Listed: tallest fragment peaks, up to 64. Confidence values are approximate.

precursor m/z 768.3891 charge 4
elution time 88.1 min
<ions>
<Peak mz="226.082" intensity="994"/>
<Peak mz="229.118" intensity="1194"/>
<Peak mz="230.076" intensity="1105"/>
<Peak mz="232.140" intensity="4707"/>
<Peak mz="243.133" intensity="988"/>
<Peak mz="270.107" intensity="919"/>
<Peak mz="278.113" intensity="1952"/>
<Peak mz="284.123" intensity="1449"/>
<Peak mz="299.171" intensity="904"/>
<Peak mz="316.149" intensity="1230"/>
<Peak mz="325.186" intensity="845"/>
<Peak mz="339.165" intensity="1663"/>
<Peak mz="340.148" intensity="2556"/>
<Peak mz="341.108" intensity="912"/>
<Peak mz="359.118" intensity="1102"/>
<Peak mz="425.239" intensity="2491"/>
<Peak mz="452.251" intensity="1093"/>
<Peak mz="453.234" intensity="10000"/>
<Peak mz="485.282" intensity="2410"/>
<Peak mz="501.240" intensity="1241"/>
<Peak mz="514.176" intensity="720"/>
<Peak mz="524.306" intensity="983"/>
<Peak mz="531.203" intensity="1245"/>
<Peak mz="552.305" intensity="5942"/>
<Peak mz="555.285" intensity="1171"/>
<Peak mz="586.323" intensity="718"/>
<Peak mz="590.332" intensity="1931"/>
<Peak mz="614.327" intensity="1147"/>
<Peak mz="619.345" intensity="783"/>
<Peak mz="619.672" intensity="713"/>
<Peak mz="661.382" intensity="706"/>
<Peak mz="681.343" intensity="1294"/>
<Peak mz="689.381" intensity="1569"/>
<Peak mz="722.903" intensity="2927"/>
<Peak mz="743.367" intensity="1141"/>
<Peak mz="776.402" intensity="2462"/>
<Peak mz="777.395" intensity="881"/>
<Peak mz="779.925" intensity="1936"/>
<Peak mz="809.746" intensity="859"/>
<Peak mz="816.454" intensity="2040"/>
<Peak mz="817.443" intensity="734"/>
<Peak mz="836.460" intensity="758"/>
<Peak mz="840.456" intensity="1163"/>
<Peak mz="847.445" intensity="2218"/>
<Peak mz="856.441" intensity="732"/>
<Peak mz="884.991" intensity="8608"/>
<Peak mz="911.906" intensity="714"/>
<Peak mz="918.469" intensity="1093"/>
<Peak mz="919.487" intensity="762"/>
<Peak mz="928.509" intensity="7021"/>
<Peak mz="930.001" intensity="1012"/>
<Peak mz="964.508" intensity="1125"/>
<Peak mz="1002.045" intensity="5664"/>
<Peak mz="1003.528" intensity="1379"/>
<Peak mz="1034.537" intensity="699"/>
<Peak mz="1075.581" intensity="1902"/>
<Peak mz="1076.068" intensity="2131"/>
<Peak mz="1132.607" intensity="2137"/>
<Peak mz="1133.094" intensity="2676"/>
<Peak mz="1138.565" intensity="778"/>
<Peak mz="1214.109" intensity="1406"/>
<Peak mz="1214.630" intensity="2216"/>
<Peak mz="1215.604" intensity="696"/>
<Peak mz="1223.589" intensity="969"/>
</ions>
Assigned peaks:
| m/z | ion |
|---|---|
| 232.140 | y2+ |
| 501.240 | y5+ |
| 614.327 | y6+ |
| 743.367 | y7+ |
| 856.441 | y8+ |
| 722.903 | y13++ |
| 779.925 | y14++ |
| 836.460 | y15++ |
| 884.991 | y16++ |
| 590.332 | y16+++ |
| 928.509 | y17++ |
| 619.345 | y17+++ |
| 1002.045 | y18++ |
| 1075.581 | y19++ |
| 1132.607 | y20++ |
| 809.746 | y21+++ |
| 847.445 | y22+++ |
| 531.203 | b5+ |
| 284.123 | b3-H2O+ |
| 514.176 | b5-NH3+ |
| 229.118 | int(DI) |
| 230.076 | int(ND) |
| 243.133 | int(IE) |
| 270.107 | int(GPD) |
| 278.113 | int(YN) |
| 325.186 | int(PLN) |
| 341.108 | int(END-H2O) |
| 359.118 | int(END) |
Proposed peptides: {"ATENDIYNFFSPLNPVRVHIEIGPDGR": "99%"}
Explained intensity: 49%
Cleavages seen: 15 of 26
Order not shown by the fragments: A1-D5, P15-H19, G23-D25, G26-R27

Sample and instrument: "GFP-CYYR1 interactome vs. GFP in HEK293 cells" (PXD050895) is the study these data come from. The sample analysed here came from Homo sapiens. The sample: strain: HEK293; material: cell lysate; extract: GFP-Trap affinity pull-down. The protein sample was treated with trypsin for digestion. The instrument in this experiment was Q Exactive HF-X; ions were fragmented by HCD.